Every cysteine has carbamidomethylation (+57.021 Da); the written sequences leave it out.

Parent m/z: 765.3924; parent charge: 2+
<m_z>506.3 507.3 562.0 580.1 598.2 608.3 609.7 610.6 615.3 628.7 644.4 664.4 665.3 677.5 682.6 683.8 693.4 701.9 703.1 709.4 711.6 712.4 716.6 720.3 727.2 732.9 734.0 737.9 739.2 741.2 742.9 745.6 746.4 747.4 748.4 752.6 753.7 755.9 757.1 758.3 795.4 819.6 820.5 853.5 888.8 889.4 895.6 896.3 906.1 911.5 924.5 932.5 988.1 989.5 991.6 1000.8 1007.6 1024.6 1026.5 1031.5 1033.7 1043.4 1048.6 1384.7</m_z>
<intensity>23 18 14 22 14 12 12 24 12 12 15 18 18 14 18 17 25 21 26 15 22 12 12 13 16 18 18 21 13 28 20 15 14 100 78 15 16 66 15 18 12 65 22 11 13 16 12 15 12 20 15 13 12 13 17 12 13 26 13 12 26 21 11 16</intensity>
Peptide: YFWTIANQPYVK (firm)
Calculated monoisotopic mass: 1528.7715 Da
Mass error: -0.8 ppm
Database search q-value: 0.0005
Protein match: Elongation factor 1-gamma (KP509_09G069500, A0A8T2U3M3)
Position in protein: 190-201
Protein's organism: Ceratopteris richardii
Neutral mass: 1528.770 Da
Residues whose order the peaks leave open: Y1-F2, A6-Q8, P9-K12
Peak labels: {"755.9": "p-H2O 2+", "819.6": "y_7", "1024.6": "b_8", "1033.7": "y_9", "693.4": "b_5-H2O", "610.6": "y_10 2+", "506.3": "y_4", "711.6": "b_5", "820.5": "y_7 isotope", "598.2": "b_4", "932.5": "y_8", "1007.6": "b_8-NH3"}

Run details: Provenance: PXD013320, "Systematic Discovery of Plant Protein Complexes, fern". The analysed material came from Ceratopteris richardii. Experimental condition: run type: fraction series; material: frond extract; extract: native extract, size exclusion chromatography. Protease: trypsin. The instrument was Orbitrap Fusion. MS2 resolution: low (0.5 m/z tolerance).